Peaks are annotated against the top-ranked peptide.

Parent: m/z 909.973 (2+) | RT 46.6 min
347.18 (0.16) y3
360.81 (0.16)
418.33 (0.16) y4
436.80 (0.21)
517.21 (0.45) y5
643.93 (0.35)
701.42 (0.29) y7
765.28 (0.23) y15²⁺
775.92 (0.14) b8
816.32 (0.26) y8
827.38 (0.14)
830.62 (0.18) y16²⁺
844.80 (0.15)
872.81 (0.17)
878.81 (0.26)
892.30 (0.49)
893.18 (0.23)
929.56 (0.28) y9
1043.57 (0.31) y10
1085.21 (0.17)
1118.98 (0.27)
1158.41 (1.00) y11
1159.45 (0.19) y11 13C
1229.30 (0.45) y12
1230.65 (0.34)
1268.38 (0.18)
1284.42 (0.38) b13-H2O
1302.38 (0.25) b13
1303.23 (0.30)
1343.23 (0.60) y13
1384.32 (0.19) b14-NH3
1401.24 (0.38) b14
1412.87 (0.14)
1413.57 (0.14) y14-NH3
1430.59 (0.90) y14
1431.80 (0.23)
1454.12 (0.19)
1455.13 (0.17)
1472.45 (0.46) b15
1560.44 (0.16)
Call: GTMVSNADNLDAIVASLK
Conf.: secure
Theoretical neutral mass: 1817.9193 Da | Share of listed intensity explained: 63% | Bonds covered: 13 of 17 | Protein match: Carbamoyl phosphate synthase small chain (carA, A0A2T5IN89) | Residues: 130-147 | Precursor neutral mass: 1817.931 Da | Stretches of unproven order: G1-T2, A12-I13, S16-K18

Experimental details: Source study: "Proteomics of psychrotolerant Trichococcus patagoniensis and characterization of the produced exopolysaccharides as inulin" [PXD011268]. Species: Trichococcus patagoniensis. Sample conditions: strain: DSM 18806T; material: cells; treatment: growth at 30 °C; extract: French press lysate, in-gel tryptic digest; fraction: gel slice b. Digestion was done with trypsin. Precursors were fragmented using CID; instrument: LTQ Orbitrap. Fragments were measured at unit resolution, so match them within 0.5 m/z.